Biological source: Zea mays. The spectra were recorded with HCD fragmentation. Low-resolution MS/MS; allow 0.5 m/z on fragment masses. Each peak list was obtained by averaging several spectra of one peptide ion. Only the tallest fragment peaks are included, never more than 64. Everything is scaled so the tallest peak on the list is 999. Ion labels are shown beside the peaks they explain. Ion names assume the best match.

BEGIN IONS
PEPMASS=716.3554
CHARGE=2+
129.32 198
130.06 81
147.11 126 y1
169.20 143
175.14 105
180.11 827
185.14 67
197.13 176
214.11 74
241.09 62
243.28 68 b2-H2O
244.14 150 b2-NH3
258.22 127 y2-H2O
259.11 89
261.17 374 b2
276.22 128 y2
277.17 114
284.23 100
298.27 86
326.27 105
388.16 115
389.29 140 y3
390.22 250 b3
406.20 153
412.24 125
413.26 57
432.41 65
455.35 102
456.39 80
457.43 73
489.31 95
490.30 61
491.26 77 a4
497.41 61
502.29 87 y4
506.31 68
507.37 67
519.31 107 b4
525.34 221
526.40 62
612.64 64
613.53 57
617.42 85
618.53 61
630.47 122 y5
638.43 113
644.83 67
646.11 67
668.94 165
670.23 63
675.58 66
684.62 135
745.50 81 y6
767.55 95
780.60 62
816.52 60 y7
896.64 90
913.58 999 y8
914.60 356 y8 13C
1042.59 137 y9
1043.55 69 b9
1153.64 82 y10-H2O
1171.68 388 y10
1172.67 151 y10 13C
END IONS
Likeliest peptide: LM[Oxidation]EEPADQIIEK
Assignment confidence: confident
Theoretical neutral mass: 1430.6963 Da; Explained intensity: 46%; Bond coverage: 10 of 11